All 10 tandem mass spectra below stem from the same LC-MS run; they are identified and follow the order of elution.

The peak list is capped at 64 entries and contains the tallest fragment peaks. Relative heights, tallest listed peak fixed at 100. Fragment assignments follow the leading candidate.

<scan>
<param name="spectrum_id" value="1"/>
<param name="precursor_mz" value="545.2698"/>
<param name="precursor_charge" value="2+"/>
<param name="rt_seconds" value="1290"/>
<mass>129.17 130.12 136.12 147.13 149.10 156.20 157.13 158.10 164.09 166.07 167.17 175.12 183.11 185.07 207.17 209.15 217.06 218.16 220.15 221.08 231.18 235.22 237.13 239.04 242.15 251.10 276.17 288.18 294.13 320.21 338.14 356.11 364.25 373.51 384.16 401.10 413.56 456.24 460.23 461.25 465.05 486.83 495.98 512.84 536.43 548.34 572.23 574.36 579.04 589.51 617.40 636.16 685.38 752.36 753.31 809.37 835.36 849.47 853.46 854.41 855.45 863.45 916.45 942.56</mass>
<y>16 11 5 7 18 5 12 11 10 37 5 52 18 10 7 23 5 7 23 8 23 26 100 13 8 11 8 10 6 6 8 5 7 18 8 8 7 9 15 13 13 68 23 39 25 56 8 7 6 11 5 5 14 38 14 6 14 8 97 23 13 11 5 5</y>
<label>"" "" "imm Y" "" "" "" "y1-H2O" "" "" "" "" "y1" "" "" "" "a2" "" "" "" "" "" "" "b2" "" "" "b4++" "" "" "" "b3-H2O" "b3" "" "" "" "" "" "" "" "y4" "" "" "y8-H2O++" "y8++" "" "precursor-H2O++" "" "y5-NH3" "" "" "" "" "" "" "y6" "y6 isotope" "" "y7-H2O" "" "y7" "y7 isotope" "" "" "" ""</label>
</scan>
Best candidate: VHTYEAVDR, near certain, 99%
Backbone bonds with an ion: 6 of 8

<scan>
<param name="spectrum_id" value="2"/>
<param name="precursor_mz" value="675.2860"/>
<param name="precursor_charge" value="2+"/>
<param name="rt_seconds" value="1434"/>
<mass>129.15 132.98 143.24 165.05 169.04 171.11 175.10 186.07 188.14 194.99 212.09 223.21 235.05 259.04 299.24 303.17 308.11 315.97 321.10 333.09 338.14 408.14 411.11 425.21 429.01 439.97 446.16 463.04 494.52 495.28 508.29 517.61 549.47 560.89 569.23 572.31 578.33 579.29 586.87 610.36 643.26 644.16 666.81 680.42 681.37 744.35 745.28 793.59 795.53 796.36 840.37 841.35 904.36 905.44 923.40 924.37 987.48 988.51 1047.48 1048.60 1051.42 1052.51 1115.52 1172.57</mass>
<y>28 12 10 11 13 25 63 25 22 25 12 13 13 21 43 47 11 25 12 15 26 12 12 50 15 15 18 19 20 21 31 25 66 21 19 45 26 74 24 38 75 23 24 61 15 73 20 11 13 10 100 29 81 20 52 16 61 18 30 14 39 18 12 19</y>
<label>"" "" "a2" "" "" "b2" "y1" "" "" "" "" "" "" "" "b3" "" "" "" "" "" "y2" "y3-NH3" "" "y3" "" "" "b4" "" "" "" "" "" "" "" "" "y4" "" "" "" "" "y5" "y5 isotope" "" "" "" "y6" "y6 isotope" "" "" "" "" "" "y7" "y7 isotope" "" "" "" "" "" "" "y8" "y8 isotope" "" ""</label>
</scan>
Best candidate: LGQM(+15.99)C(+57.02)TAM(+15.99)SYR, near certain, 99%
Backbone bonds with an ion: 9 of 10
Protein: Luciferase-like protein (MSMEI_5564, I7GFN4)
Protein's organism: Mycolicibacterium smegmatis

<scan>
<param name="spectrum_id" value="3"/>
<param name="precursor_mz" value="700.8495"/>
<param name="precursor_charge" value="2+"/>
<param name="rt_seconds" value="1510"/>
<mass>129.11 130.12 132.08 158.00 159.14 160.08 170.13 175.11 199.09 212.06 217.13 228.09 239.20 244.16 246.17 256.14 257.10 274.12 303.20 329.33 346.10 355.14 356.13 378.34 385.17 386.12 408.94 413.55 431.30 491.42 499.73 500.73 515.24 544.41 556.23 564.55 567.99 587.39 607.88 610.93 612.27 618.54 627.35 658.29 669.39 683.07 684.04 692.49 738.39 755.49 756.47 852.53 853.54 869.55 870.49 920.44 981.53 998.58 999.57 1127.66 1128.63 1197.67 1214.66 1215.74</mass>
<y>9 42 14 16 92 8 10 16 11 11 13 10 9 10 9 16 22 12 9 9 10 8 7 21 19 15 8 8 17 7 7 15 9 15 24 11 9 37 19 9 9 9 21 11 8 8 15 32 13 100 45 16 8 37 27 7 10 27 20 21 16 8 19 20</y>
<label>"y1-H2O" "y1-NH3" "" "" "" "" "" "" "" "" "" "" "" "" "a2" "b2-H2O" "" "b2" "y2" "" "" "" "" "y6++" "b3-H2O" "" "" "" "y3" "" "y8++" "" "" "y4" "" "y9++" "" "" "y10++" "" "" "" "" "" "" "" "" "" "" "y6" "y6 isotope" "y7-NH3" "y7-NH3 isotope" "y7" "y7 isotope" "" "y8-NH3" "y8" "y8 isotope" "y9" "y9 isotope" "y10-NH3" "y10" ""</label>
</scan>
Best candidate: WSEENPNLQRK, near certain, 99%
Backbone bonds with an ion: 8 of 10
Protein: Ribonucleoside-diphosphate reductase subunit beta (nrdF2, I7FIW0)
Protein's organism: Mycolicibacterium smegmatis

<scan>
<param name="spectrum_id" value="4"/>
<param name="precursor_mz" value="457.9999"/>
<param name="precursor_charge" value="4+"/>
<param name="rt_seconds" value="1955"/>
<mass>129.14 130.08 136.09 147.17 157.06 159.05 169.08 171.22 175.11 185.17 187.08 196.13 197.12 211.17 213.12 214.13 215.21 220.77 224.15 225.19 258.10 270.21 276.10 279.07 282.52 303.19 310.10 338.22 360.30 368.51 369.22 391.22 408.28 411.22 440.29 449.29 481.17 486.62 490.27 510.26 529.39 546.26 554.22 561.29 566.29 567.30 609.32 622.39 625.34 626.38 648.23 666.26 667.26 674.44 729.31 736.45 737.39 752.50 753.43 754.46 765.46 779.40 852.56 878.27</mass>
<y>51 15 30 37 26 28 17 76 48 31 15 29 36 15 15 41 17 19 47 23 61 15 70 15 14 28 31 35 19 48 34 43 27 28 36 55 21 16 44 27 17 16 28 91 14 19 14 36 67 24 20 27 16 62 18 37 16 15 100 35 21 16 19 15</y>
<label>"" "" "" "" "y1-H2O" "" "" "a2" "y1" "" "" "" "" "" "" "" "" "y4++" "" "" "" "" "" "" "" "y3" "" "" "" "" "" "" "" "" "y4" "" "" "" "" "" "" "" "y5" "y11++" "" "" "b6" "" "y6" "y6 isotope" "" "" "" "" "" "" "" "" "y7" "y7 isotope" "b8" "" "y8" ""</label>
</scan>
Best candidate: VVGDHTVGVLVQANHGAR, near certain, 99%
Backbone bonds with an ion: 10 of 17
Protein: D-aminopeptidase (MSMEG_2092, A0QU64)
Protein's organism: Mycolicibacterium smegmatis

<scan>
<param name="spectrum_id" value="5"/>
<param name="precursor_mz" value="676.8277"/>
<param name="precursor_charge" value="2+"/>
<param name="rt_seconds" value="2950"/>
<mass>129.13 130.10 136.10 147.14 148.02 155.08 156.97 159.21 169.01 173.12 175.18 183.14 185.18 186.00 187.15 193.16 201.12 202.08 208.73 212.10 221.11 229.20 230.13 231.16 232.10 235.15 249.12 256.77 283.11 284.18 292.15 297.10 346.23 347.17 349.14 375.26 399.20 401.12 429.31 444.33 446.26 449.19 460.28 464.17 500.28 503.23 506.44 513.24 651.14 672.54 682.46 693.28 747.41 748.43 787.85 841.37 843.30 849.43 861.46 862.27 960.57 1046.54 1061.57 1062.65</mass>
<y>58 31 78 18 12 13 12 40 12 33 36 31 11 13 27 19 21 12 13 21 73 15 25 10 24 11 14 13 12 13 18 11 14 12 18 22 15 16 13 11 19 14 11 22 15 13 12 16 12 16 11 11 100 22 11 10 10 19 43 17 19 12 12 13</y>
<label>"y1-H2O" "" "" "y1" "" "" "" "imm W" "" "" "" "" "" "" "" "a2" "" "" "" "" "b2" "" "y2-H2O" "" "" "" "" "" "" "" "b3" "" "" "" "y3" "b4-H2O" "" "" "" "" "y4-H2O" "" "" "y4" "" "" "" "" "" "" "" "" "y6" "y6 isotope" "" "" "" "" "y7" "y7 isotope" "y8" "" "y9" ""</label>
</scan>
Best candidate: YGATVNPWDTTK, near certain, 99%
Backbone bonds with an ion: 8 of 11
Protein: amidase (MSMEI_2437, I7FBM2)
Protein's organism: Mycolicibacterium smegmatis

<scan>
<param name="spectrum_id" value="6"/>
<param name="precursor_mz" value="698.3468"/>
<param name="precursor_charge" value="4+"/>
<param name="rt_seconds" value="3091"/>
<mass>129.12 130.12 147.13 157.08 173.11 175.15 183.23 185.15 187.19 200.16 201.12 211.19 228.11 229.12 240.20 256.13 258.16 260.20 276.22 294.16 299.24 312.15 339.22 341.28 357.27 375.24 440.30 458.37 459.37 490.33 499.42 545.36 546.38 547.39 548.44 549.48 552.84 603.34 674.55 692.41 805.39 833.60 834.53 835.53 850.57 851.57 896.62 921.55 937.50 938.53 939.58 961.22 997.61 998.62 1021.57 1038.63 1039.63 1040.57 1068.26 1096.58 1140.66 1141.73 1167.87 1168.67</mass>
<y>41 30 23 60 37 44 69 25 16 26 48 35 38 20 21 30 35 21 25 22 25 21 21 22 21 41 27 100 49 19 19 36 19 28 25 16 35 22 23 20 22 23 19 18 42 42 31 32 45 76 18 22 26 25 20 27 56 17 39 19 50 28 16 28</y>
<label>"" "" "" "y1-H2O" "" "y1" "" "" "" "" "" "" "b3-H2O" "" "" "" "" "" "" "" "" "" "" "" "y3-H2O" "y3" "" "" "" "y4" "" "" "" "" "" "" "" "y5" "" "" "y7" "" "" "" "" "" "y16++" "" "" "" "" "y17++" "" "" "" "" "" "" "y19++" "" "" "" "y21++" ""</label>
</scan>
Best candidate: SGTPITVDVEGHGRHEELASDIDLSR, very likely, 90%
Backbone bonds with an ion: 9 of 25

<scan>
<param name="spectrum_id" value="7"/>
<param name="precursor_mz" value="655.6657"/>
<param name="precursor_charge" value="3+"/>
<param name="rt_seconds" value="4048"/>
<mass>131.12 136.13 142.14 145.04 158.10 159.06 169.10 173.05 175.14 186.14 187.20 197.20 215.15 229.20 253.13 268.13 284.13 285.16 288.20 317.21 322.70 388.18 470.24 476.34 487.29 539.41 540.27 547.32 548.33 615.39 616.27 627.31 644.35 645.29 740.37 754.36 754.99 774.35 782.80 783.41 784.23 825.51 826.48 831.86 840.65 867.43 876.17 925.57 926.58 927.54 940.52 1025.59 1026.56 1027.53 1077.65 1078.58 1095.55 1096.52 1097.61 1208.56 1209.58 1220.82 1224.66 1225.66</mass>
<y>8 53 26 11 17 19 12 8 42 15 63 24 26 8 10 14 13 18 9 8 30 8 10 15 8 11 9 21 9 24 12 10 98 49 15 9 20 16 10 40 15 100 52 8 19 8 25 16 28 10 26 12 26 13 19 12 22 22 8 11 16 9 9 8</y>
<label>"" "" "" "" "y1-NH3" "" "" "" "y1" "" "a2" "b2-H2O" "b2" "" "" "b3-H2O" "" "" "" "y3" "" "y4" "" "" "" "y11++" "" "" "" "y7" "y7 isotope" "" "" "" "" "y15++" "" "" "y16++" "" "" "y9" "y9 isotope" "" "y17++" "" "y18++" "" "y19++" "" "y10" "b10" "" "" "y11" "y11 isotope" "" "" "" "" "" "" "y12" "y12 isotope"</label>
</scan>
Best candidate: ITADGPGEFHDPLGGLAAAR, near certain, 99%
Backbone bonds with an ion: 13 of 19
Protein: Poly(A) polymerase PcnA (pcnB, I7GBZ5)
Protein's organism: Mycolicibacterium smegmatis

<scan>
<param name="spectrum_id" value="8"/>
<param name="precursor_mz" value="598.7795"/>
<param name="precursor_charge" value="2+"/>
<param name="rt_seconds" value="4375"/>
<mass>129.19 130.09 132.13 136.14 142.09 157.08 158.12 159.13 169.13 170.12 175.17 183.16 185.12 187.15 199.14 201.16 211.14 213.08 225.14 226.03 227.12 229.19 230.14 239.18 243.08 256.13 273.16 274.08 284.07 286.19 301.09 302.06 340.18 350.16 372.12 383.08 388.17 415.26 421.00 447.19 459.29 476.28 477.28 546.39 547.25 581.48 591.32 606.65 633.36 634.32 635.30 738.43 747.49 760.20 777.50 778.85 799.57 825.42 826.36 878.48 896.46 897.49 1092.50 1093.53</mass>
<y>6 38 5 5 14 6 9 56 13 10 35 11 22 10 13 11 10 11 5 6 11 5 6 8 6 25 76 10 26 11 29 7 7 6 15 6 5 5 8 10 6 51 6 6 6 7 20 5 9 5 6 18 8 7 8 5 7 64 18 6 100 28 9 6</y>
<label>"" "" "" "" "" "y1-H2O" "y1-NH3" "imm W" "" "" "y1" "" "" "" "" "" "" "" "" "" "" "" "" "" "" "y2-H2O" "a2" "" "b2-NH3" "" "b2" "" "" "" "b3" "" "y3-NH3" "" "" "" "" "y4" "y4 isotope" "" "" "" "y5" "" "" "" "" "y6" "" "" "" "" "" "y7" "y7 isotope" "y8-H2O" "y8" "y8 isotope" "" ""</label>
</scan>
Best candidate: NWASFDAMVR, near certain, 99%
Backbone bonds with an ion: 6 of 9
Protein: Urocanate hydratase (hutU, A0QRN3)
Protein's organism: Mycolicibacterium smegmatis

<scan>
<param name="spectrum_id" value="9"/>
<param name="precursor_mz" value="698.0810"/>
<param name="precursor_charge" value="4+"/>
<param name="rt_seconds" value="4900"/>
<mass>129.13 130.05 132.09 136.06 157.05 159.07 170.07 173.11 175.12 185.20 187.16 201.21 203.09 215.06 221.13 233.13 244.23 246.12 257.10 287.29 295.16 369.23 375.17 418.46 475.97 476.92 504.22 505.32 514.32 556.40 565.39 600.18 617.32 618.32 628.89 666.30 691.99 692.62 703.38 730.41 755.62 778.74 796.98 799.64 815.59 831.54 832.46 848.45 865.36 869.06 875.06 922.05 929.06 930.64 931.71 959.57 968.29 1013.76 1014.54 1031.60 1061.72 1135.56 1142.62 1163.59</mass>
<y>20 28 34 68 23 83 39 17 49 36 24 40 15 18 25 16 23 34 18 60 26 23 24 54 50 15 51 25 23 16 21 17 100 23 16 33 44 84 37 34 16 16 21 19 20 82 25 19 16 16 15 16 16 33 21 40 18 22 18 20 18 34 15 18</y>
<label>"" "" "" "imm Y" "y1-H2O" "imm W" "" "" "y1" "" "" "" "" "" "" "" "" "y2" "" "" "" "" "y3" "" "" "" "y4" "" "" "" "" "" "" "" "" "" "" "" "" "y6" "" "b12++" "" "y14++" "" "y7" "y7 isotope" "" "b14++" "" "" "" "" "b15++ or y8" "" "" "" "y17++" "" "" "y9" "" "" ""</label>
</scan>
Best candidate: WSDIDM(+15.99)YQHINHATMVTILEEAR, very likely, 95%
Backbone bonds with an ion: 10 of 22
Protein: Thioesterase (MSMEG_4698, A0R1C1)
Protein's organism: Mycolicibacterium smegmatis

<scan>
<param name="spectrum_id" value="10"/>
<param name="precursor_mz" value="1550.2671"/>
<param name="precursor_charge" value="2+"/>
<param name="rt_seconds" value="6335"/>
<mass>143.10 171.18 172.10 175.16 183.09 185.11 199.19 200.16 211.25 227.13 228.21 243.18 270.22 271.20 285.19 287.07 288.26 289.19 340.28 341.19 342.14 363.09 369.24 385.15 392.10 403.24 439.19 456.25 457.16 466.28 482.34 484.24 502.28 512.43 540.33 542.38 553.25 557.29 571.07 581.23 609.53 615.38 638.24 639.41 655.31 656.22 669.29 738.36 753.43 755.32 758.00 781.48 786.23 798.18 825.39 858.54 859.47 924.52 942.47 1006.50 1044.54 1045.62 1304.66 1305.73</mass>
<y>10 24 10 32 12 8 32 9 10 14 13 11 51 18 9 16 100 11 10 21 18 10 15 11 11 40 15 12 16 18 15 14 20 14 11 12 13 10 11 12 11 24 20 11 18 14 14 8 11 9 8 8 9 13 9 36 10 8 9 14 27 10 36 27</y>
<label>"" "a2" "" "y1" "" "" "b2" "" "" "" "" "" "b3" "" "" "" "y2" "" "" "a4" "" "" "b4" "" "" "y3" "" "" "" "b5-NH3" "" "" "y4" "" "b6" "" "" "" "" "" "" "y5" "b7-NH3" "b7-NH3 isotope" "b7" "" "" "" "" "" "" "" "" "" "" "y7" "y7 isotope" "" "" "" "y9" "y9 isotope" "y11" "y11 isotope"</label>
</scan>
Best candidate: VVAVNGDLEGSPELVNSDPYGEGWLVDLR, very likely, 90%
Backbone bonds with an ion: 13 of 28
Protein: Glycine cleavage system H protein (gcvH, A0QYG3)
Protein's organism: Mycolicibacterium smegmatis

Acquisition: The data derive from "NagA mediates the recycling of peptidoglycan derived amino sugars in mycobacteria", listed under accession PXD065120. Sample origin: Mycolicibacterium smegmatis. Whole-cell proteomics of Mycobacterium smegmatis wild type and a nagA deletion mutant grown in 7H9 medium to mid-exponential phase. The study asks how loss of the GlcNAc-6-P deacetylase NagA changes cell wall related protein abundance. The sample: material: whole cells; medium: Middlebrook 7H9; time: mid-exponential phase (OD600 0.8); genotype: wild type. The protease here was trypsin. Run on Orbitrap Fusion. Fragment m/z values are accurate only to about 0.5.